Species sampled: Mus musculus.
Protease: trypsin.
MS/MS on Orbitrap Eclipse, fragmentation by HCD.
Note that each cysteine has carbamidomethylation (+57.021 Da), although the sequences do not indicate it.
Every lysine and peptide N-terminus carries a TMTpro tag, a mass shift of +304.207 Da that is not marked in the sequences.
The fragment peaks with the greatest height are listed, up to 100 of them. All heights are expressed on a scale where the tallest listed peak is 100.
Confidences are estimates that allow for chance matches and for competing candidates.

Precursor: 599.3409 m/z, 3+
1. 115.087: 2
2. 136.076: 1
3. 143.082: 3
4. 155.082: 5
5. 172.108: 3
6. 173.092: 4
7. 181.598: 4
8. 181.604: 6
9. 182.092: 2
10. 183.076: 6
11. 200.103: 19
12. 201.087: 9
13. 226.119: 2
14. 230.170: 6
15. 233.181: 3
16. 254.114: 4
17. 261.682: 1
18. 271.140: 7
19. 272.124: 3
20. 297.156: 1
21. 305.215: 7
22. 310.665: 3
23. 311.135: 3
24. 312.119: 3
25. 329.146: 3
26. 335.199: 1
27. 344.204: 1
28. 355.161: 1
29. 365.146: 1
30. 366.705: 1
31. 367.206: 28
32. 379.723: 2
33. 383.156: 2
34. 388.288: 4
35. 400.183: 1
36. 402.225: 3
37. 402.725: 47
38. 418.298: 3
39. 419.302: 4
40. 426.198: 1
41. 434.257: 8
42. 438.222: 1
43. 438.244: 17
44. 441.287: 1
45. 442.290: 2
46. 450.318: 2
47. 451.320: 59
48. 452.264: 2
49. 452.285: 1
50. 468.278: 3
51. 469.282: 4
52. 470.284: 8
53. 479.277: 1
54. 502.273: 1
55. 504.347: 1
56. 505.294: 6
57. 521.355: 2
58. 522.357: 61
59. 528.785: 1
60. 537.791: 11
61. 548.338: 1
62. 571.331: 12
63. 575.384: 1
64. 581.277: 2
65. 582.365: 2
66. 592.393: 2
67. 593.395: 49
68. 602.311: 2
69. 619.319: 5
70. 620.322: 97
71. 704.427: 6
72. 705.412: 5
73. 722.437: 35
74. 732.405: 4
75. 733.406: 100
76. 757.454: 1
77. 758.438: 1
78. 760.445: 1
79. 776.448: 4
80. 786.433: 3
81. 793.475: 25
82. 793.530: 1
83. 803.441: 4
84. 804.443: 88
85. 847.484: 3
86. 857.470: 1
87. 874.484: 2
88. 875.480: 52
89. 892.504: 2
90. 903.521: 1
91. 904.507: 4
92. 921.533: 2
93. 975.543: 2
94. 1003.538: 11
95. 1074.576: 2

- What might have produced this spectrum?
  1. EADLAAQAEAAK, probability 99%

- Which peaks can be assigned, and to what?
  115.09 [AA-CO internal] | 143.08 [AA internal] | 172.11 [AQ-CO internal] | 173.09 [AE-CO internal] | 183.08 [AE-H2O internal] | 200.10 [AQ internal] | 201.09 [AE internal] | 254.11 [AEA-H2O internal] | 261.68 [y2 2+] | 271.14 [AAQ internal] | 272.12 [AEA internal] | 305.22 [intact tag] | 311.14 [QAE-H2O internal] | 329.15 [QAE internal] | 400.18 [AQAE internal] | 434.26 [b1] | 451.32 [y1] | 452.26 [y6-H2O 2+] | 504.35 [y2-H2O] | 505.29 [b2] | 522.36 [y2] | 575.38 [y3-H2O] | 593.40 [y3] | 602.31 [b3-H2O] | 620.32 [b3] | 704.43 [y4-H2O] | 705.41 [y4-NH3] | 722.44 [y4] | 733.41 [b4] | 776.45 [y5-NH3] | 786.43 [b5-H2O] | 793.48 [y5] | 804.44 [b5] | 847.48 [a6] | 857.47 [b6-H2O] | 875.48 [b6] | 903.52 [y6-H2O] | 904.51 [y6-NH3] | 921.53 [y6] | 975.54 [y7-NH3] | 1003.54 [b7] | 1074.58 [b8]